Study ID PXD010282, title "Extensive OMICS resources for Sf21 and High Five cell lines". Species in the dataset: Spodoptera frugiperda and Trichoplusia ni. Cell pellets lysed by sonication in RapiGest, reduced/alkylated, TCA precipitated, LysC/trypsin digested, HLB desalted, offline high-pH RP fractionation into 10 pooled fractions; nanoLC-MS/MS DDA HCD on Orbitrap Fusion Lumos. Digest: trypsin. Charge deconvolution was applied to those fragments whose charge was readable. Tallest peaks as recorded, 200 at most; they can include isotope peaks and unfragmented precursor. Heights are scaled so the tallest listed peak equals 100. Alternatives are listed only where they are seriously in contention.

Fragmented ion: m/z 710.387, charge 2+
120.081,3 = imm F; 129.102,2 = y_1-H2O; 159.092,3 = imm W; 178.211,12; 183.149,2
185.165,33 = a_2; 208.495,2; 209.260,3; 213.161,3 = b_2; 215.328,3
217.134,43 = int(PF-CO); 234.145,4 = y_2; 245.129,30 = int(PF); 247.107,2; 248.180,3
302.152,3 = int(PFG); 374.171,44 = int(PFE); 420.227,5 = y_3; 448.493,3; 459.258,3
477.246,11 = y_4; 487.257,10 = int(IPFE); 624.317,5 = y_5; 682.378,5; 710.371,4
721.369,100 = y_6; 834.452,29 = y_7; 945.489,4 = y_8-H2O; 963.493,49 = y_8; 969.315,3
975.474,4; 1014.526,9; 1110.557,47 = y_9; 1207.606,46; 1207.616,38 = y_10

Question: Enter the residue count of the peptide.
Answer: 12 residues in total.

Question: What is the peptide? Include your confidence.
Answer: VIPFELPFGWSK
ID confidence: 0.99

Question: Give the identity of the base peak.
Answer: The peak at m/z 721.369 is assigned to y_6, which represents the last 6 residues (PFGWSK), charge 1+.